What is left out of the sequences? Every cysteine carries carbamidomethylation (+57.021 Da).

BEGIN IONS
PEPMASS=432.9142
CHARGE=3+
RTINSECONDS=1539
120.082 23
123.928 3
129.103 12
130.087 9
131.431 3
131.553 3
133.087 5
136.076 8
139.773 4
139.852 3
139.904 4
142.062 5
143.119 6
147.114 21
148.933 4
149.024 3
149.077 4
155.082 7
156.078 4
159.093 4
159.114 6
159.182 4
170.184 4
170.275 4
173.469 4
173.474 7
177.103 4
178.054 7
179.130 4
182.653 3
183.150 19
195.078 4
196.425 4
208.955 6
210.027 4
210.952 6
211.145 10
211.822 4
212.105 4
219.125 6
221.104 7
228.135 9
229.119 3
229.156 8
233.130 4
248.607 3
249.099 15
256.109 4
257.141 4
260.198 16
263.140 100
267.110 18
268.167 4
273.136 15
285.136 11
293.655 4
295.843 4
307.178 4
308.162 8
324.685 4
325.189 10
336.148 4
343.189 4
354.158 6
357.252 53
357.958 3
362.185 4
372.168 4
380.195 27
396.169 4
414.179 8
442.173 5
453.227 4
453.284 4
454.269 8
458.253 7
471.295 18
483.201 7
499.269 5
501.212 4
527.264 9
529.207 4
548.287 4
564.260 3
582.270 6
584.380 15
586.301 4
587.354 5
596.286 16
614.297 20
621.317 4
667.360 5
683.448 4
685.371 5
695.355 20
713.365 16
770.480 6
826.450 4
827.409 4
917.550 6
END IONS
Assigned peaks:
147.114 y1 +K
260.198 y2 +L
357.252 y3 +P
179.130 y3²⁺
471.295 y4 +N
584.380 y5 +L
683.448 y6 +V
770.480 y7 +S
917.550 y8 +F
380.195 b3 +IEH
527.264 b4 +F
614.297 b5 +S
713.365 b6 +V
826.450 b7 +L
129.103 y1-H2O
130.087 y1-NH3
453.284 y4-H2O
454.269 y4-NH3
362.185 b3-H2O
596.286 b5-H2O
695.355 b6-H2O
499.269 a4
586.301 a5
685.371 a6
325.189 internal-LNP
354.158 internal-HFS-H2O
372.168 internal-HFS
396.169 internal-EHF-H2O
414.179 internal-EHF
501.212 internal-EHFS
120.082 Imm-F
Call: IEHFSVLNPLK
Estimated confidence: 99%
Alternatives: none found
Modified residues: none | Calculated monoisotopic mass: 1295.7238 Da | Bonds covered: 8 of 10 | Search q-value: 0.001 | Observed mass: 1295.721 Da | Cleavage: one end was not made by the enzyme | Order not shown by the fragments: I1-H3

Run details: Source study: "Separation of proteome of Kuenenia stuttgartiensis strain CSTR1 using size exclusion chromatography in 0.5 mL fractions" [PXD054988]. organism=Candidatus Kuenenia stuttgartensis. Conditions of this sample: run type: fraction series; strain: CSTR1; material: cell extract; extract: size exclusion fraction F17 (0.5 mL); fraction: F17. For digestion, trypsin was used. Instrument and fragmentation method: Orbitrap Fusion, HCD.